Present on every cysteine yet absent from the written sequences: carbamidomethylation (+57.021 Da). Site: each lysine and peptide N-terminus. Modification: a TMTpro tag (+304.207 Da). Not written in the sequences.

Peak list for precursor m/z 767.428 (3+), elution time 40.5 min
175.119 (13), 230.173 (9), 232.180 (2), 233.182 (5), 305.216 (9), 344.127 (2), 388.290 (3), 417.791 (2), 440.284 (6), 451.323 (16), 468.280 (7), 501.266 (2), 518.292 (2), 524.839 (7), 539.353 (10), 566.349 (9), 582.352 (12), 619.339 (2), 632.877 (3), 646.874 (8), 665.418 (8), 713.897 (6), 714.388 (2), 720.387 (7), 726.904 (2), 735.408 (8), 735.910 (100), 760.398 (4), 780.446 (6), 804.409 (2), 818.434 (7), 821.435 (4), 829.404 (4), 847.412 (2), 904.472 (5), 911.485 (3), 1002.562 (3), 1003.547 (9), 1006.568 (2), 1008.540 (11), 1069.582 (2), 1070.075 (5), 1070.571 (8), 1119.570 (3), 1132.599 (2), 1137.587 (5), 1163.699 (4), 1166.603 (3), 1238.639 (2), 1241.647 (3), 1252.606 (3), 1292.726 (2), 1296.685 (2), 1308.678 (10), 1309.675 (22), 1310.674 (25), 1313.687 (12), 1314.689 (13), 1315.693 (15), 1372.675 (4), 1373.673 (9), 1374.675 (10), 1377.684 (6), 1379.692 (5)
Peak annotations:
* 305.216 = tag ion
* 344.127 = internal PMD
* 417.791 = b(2) 2+
* 451.323 = y(1)
* 524.839 = b(4) 2+
* 566.349 = y(2)
* 582.352 = b(5) 2+
* 646.874 = b(6) 2+
* 665.418 = y(3)
* 780.446 = y(4)
* 818.434 = b(9) 2+
* 911.485 = y(5)
* 1008.540 = y(6)
* 1119.570 = y(7)-H2O
* 1137.587 = y(7)
* 1163.699 = b(5)
* 1252.606 = y(8)
Interpretation: PKVDDEPMDVDK, 99%
Formula: C82[13C]21H169N17[15N]6O32S | Source protein: Protein Red (IK, Q13123) | Position in protein: 387-398 | Organism: Homo sapiens | Order not fixed by the main ion series: P1-K2, V3-D4

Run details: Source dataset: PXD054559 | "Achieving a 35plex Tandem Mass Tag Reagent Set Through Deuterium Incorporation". Taxonomy: Homo sapiens. Conditions of this sample: material: cells. The peptides result from digestion with trypsin. MS/MS fragmentation: HCD.